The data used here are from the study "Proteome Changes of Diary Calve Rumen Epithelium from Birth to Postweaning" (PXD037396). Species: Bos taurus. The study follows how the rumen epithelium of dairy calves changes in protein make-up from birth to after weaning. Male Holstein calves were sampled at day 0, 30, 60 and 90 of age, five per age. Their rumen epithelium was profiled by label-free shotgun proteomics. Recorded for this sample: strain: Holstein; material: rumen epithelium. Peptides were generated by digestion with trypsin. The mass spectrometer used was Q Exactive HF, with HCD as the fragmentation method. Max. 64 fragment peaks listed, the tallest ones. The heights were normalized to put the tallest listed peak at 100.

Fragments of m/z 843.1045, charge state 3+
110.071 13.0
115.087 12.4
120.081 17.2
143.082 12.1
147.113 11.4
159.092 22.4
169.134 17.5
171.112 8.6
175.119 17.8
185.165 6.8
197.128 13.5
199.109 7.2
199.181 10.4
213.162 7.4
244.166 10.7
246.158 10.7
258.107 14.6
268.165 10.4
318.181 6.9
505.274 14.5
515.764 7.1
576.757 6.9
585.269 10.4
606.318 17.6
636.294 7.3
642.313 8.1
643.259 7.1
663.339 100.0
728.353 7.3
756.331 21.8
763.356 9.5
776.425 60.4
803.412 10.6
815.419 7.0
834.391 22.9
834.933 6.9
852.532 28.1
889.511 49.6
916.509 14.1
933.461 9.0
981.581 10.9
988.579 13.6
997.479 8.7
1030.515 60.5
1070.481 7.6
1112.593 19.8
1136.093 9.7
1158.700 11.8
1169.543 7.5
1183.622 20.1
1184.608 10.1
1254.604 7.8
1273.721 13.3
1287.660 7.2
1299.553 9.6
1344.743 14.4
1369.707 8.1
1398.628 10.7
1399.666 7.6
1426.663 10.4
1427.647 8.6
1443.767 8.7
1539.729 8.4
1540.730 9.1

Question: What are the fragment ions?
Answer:
175.119,y1
505.274,y5
606.318,y6
663.339,y7
776.425,y8
889.511,y9
988.579,y10
1158.700,y12
1273.721,y13
1344.743,y14
143.082,b2
258.107,b3
1070.481,b11
1254.604,b13
1426.663,b15
1539.729,b16
1184.608,y24-NH3²⁺
585.269,b6-H2O
115.087,a2
171.112,internal-GL
185.165,internal-LV-CO
199.109,internal-PT
213.162,internal-LV
110.071,immonium H
120.081,immonium F
1540.730,b16 M+1

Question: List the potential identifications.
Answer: AADPTFAMGHAIAN[+0.9840]GLVLIGTGSSVR
Assignment confidence: high

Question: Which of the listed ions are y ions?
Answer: y1, y5, y6, y7, y8, y9, y10, y12, y13 and y14.

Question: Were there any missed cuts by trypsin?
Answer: No.

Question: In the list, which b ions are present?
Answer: b2, b3, b11, b13, b15 and b16.